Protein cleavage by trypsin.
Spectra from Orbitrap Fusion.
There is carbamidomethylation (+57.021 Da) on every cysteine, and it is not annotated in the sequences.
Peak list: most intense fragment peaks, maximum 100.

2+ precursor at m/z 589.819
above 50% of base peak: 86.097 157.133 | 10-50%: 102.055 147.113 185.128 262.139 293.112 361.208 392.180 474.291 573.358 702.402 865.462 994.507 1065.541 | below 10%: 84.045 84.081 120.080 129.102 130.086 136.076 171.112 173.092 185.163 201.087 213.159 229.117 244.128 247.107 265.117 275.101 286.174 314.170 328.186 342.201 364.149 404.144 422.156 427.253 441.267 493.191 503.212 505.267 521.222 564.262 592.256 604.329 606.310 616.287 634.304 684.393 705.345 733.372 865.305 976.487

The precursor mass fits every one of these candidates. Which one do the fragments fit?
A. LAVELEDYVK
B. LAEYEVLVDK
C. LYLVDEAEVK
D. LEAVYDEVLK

Choose B, LAEYEVLVDK.

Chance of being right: 99%
Labelled peaks:
84.045 → imm E-H2O
84.081 → imm K-NH3
86.097 → imm L/I
102.055 → imm E
129.102 → y1-H2O
130.086 → y1-NH3
136.076 → imm Y
147.113 → y1
157.133 → a2
173.092 → internal AE-CO
185.128 → b2
185.163 → internal VL-CO
201.087 → internal AE
213.159 → internal VL
229.117 → internal EV
244.128 → y2-H2O
262.139 → y2
265.117 → internal EY-CO
275.101 → internal EY-H2O
286.174 → a3
293.112 → internal EY
314.170 → b3
328.186 → internal LVD
342.201 → internal EVL
361.208 → y3
364.149 → internal AEY
392.180 → internal YEV
404.144 → internal EYE-H2O
422.156 → internal EYE
427.253 → internal VLVD
441.267 → internal EVLV
474.291 → y4
493.191 → internal AEYE
505.267 → internal YEVL
521.222 → internal EYEV
573.358 → y5
684.393 → y6-H2O
702.402 → y6
705.345 → b6
865.462 → y7
976.487 → y8-H2O
994.507 → y8
1065.541 → y9